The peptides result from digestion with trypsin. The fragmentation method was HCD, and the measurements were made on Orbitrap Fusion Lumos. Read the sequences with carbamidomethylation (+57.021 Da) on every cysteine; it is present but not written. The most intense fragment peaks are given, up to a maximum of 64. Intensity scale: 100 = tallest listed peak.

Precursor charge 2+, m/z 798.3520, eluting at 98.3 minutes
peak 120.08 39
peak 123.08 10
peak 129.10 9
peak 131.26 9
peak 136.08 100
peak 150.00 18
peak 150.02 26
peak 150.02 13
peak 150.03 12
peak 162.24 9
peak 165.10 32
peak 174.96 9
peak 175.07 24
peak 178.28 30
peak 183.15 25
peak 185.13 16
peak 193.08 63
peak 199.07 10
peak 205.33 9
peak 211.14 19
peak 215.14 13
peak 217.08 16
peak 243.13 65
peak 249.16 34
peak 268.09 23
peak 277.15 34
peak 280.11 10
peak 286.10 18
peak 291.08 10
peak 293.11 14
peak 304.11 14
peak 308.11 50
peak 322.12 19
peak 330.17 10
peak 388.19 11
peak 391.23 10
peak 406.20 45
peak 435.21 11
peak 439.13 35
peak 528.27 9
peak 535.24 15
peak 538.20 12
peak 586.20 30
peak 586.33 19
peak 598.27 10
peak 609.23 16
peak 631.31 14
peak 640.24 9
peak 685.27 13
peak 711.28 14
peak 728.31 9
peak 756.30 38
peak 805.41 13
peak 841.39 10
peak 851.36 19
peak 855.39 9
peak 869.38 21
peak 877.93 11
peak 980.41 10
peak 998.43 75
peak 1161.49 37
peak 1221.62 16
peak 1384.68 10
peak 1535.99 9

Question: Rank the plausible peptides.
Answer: FCYDVALEYLESS
How sure: high

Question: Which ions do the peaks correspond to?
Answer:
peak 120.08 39 immonium F
peak 123.08 10 n/a
peak 129.10 9 n/a
peak 131.26 9 n/a
peak 136.08 100 immonium Y
peak 150.00 18 n/a
peak 150.02 26 n/a
peak 150.02 13 n/a
peak 150.03 12 n/a
peak 162.24 9 n/a
peak 165.10 32 n/a
peak 174.96 9 n/a
peak 175.07 24 y2-H2O
peak 178.28 30 n/a
peak 183.15 25 n/a
peak 185.13 16 int AL
peak 193.08 63 y2
peak 199.07 10 int ES-H2O
peak 205.33 9 n/a
peak 211.14 19 n/a
peak 215.14 13 int LE-CO
peak 217.08 16 int ES
peak 243.13 65 int LE
peak 249.16 34 int YL-CO
peak 268.09 23 n/a
peak 277.15 34 int YL
peak 280.11 10 a2
peak 286.10 18 n/a
peak 291.08 10 n/a
peak 293.11 14 int EY
peak 304.11 14 y3-H2O
peak 308.11 50 b2
peak 322.12 19 y3
peak 330.17 10 int LES
peak 388.19 11 int LEY-H2O
peak 391.23 10 n/a
peak 406.20 45 int LEY
peak 435.21 11 y4
peak 439.13 35 int CYD
peak 528.27 9 n/a
peak 535.24 15 int EYLE
peak 538.20 12 int CYDV
peak 586.20 30 b4
peak 586.33 19 n/a
peak 598.27 10 y5
peak 609.23 16 n/a
peak 631.31 14 n/a
peak 640.24 9 n/a
peak 685.27 13 b5
peak 711.28 14 n/a
peak 728.31 9 a6
peak 756.30 38 b6
peak 805.41 13 n/a
peak 841.39 10 a7
peak 851.36 19 n/a
peak 855.39 9 n/a
peak 869.38 21 b7
peak 877.93 11 n/a
peak 980.41 10 b8-H2O
peak 998.43 75 b8
peak 1161.49 37 b9
peak 1221.62 16 n/a
peak 1384.68 10 n/a
peak 1535.99 9 n/a

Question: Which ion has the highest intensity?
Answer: m/z 136.08 is identified as immonium Y, representing the immonium ion of tyrosine.